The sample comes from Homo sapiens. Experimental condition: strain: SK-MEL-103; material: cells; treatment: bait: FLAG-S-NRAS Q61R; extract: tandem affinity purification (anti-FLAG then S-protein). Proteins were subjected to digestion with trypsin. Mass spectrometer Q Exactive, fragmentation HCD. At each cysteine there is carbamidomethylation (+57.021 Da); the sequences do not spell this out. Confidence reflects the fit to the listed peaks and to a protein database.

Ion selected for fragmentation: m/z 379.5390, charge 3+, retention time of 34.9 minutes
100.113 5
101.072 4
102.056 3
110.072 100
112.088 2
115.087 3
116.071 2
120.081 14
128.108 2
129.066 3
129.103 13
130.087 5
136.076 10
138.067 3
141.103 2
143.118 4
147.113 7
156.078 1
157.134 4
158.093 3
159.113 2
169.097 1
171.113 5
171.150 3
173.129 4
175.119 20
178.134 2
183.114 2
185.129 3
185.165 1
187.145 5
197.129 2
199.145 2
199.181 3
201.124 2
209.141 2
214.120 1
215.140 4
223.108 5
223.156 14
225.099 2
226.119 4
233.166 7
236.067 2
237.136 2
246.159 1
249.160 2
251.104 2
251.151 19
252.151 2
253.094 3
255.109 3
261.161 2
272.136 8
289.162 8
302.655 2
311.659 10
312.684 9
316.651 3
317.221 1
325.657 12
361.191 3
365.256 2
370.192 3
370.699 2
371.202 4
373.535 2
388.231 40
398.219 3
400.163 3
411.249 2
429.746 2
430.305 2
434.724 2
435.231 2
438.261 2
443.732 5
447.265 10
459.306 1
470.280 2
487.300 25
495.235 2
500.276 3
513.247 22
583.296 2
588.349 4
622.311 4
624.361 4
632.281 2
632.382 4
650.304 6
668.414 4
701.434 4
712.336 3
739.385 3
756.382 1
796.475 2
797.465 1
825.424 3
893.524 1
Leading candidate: HLFDHVVNR (very strong, 99%)
PTMs: none; Error: +5.7 ppm; Intensity explained: 65%; Bonds covered: 8 of 8; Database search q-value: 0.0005; Protein: Unconventional myosin-VI (MYO6, Q9UM54); Location: 430-438; Organism: Homo sapiens
Interpreted peaks:
Imm-H: 110.072
y3: 388.231
y4: 487.300
b4: 513.247
y1: 175.119
b2: 251.151
a2: 223.156
Imm-F: 120.081
b5 2+: 325.657
y5 2+: 312.684
y2-NH3: 272.136
y2: 289.162
internal-LF-CO: 233.166
b5: 650.304
y7 2+: 443.732
y3-NH3: 371.202
a5: 622.311
y5: 624.361
y8 2+: 500.276
internal-FDH: 400.163
y6: 739.385
b5-H2O 2+: 316.651
y1-NH3: 158.093
b3: 398.219
internal-DH: 253.094
internal-VV-CO: 171.150
y6-H2O 2+: 361.191
y7-H2O 2+: 434.724
prec-H2O 3+: 373.535
Imm-R-NH3: 112.088
b4-H2O: 495.235
internal-HV-CO: 209.141
internal-HV: 237.136
internal-DH-CO: 225.099
internal-LF: 261.161
internal-VV: 199.145
internal-VN: 214.120